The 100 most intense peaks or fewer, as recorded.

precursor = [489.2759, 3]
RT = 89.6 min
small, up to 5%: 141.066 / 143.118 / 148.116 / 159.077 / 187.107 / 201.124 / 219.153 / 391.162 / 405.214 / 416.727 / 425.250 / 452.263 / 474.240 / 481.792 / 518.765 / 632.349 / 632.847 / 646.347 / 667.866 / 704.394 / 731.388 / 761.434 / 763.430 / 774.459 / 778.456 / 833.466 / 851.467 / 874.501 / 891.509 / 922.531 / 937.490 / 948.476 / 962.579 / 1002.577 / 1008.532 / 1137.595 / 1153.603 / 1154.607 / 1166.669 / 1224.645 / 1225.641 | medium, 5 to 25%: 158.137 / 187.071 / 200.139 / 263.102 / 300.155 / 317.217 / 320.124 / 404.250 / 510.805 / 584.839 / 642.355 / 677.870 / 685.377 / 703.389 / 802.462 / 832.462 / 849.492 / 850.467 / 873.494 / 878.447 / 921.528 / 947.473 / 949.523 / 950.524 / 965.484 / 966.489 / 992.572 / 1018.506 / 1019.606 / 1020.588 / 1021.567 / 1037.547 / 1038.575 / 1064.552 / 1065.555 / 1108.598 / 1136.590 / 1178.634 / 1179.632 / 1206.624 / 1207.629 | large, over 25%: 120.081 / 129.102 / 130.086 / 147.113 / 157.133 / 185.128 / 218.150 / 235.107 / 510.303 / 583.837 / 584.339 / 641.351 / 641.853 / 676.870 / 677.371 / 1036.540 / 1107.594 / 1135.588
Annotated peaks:
- y1, 147.113
- y2, 218.150
- y3, 317.217
- y4, 404.250
- y7, 778.456
- y8, 849.492
- y8 2+, 425.250
- y9, 962.579
- y9 2+, 481.792
- y10, 1019.606
- y10 2+, 510.303
- y11, 1166.669
- y11 2+, 583.837
- y12 2+, 641.351
- y13 2+, 676.870
- b2, 185.128
- b3, 300.155
- y1-H2O, 129.102
- y1-NH3, 130.086
- y2-H2O, 200.139
- y2-NH3, 201.124
- y7-NH3, 761.434
- y8-NH3, 832.462
- y10-NH3, 1002.577
- y12-H2O 2+, 632.349
- y13-H2O 2+, 667.866
- a2, 157.133
- int(AD-CO), 159.077
- int(AD), 187.071
- int(SV), 187.107
- int(FS), 235.107
- int(DF), 263.102
- int(DFG), 320.124
- int(ADFG), 391.162
- int(AFSV), 405.214
- imm F, 120.081
- y1 isotope, 148.116
- a2 isotope, 158.137
- y2 isotope, 219.153
- y10 2+ isotope, 510.805
- y11 2+ isotope, 584.339
- y11 2+ 2nd isotope, 584.839
- y12-H2O 2+ isotope, 632.847
- y12 2+ isotope, 641.853
- y12 2+ 2nd isotope, 642.355
- y13 2+ isotope, 677.371
- y13 2+ 2nd isotope, 677.870
- y8-NH3 isotope, 833.466
Best match: LADFGLARAFSVAK, 0.99
PTMs: none; Precursor error: -2.1 ppm; Share of listed intensity explained: 68%; Protein match: Cyclin-dependent kinase 9 (LOC113505617, A0A7E5WUI6); Location: 192-205; Observed mass: 1464.806 Da

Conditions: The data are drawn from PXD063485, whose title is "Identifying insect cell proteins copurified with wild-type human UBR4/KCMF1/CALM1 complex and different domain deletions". This one is from Trichoplusia ni. Conditions of this sample: strain: High Five cells; material: purified recombinant human UBR4/KCMF1/CALM1 complex with copurified insect proteins; extract: HisTrap affinity and size-exclusion purification. Digestion of the proteins employed trypsin. MS2 spectra: HCD, acquired on Orbitrap Exploris 480.